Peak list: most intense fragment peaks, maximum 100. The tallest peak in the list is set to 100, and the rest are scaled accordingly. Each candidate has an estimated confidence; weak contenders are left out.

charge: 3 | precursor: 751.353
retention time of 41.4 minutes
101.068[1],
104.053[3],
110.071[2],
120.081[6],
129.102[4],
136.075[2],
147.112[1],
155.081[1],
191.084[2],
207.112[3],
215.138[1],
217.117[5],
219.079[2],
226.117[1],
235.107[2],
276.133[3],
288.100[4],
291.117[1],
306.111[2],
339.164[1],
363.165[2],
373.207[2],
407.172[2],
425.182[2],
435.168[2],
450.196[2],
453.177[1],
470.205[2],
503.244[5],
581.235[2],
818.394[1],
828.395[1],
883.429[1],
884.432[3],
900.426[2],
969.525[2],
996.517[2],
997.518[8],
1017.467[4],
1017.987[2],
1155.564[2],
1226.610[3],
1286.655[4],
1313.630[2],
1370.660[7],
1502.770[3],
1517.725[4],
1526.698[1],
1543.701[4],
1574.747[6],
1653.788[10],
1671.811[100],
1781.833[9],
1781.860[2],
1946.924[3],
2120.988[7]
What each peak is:
| m/z | ion |
|---|---|
| 104.053 | imm. M |
| 120.081 | imm. F |
| 129.102 | y1-18 |
| 147.112 | y1 |
| 155.081 | internal-PG |
| 191.084 | a2 |
| 207.112 | internal-SF-28 |
| 219.079 | b2 |
| 226.117 | internal-QP |
| 235.107 | internal-SF |
| 276.133 | internal-FQ |
| 288.100 | b3-18 |
| 306.111 | b3 |
| 363.165 | internal-SFQ |
| 425.182 | a4 |
| 435.168 | b4-18 |
| 450.196 | internal-SSFQ |
| 453.177 | b4 |
| 581.235 | b5 |
| 900.426 | y18(2+) |
| 1155.564 | y11 |
| 1226.610 | y12 |
| 1313.630 | y13 |
| 1370.660 | y14 |
| 1517.725 | y15 |
| 1574.747 | y16 |
| 1653.788 | y17-18 |
| 1671.811 | y17 |
| 1781.860 | y18-18 |
| 1946.924 | y19 |
| 2120.988 | y21 |
Putative peptide: MSSFQPGFGSAGGSNTFSRTTK
Reliability: confident
Share of listed intensity explained: 74%
Bond coverage: 12 of 21
Organism: Mus musculus
Residues whose order the peaks leave open: G12-T21

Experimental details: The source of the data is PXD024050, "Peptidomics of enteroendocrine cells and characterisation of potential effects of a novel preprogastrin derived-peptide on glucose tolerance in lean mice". The sample was sourced from Mus musculus. Peptidomics of mouse enteroendocrine cells (FACS-purified NeuroD1/YFP-positive cells), gastrointestinal tissue and primary intestinal culture supernatants to identify novel gut-derived peptides. Designs include regional comparison along the gut, basal versus forskolin/IBMX/glucose-stimulated secretion, and lean versus high fat diet-fed mice. Selected candidate peptides were then tested in vivo for effects on glucose tolerance. The peptides under study were measured in the absence of a protease digestion step. The data come from Q Exactive.